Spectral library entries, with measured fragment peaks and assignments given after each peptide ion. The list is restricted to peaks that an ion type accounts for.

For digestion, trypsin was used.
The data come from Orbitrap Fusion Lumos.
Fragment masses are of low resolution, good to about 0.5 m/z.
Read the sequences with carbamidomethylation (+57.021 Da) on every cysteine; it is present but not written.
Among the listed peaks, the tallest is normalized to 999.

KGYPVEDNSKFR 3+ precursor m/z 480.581
175.2	61	y1+
322.3	71	y2+
326.3	91	y5++ or y8-H2O+++
349.2	92	b3+
383.6	86	y6++
429.3	63	b4-NH3+
446.4	91	b4+
448.4	81	y7++
450.4	141	y3+
498.1	81	y8++
537.4	319	y4+
546.5	999	y9++
628.0	144	y10++
647.5	64	y11-H2O++
651.4	139	y5+
656.5	165	y11++
674.4	69	b6+
766.5	252	y6+
789.5	88	b7+
877.5	115	y7-H2O+
878.5	52	y7-H2O+ M+1
895.5	404	y7+
994.5	157	y8+
1091.5	260	y9+
How sure: 99%

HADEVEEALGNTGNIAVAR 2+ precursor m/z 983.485
209.2	216	b2+
306.2	106	b3-H2O+
324.1	100	b3+
416.3	84	y4+
453.2	207	b4+
524.3	145	a5+
552.3	302	b5+
681.3	223	b6+
700.5	130	y7+
782.4	105	a7+
801.6	158	y8+
810.4	297	b7+
853.5	96	a8+
863.5	91	b8-H2O+
881.5	430	b8+
898.5	115	y9-NH3+
915.6	177	y9+
955.5	133	y10-NH3+
972.6	999	y10+
974.8	456	parent-H2O++
994.5	300	b9+
1051.6	131	b10+
1085.7	607	y11+
1156.7	635	y12+
1267.7	128	y13-H2O+
1285.7	582	y13+
1396.8	171	y14-H2O+
1414.7	951	y14+
1513.8	407	y15+
1624.9	84	y16-H2O+
1642.9	336	y16+
1739.8	95	y17-H2O+
1757.9	858	y17+
1828.9	398	y18+
How sure: 99%

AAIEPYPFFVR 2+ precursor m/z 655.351
256.1	91	b3+
333.4	37	y5++
357.3	28	a4+
385.3	23	b4+
414.9	23	y6++
463.4	52	y7++
568.4	12	y4+
665.4	213	y5+
828.5	65	y6+
925.5	999	y7+
1054.6	219	y8+
1167.7	32	y9+
How sure: 99%

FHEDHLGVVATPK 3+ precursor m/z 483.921
244.2	467	y2+
285.2	269	b2+
333.9	387	b5++
345.3	196	y3+
390.3	188	b6++
399.4	147	y4-NH3+
418.9	459	b7++
435.1	767	y12+++
468.4	565	b8++
515.4	327	y5+
517.9	369	b9++
529.3	211	b4+
553.4	420	b10++
583.6	313	y11++
666.3	780	b5+
671.4	999	y7+
784.5	180	y8+
836.4	159	b7+
935.5	181	b8+
How sure: 99%

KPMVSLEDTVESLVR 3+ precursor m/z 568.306
274.4	40	y2+
357.3	19	b3+
387.5	52	y3+
474.5	316	y4+
501.5	97	b9++
525.4	37	b5-H2O+
543.4	77	b5+
585.5	95	y5-H2O+
603.5	999	y5+
638.4	27	b6-H2O+
656.5	191	b6+
657.4	26	b6+ M+1
684.5	23	y6-H2O+
702.5	273	y6+
767.5	22	b7-H2O+
785.5	176	b7+
803.6	103	y7+
882.5	38	b8-H2O+
900.6	269	b8+
918.5	141	y8+
983.5	272	b9-H2O+
984.4	31	b9-H2O+ M+1
1001.6	381	b9+
1047.6	28	y9+
1100.6	73	b10+
How sure: 99%

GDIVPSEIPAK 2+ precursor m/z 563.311
258.1	31	a3+
286.2	269	b3+
315.2	198	y3+
357.2	30	a4+
371.3	167	y7++
385.2	49	b4+
554.6	21	parent-H2O++
644.4	40	y6+
723.5	25	y7-H2O+
741.5	999	y7+
840.5	97	y8+
How sure: 99%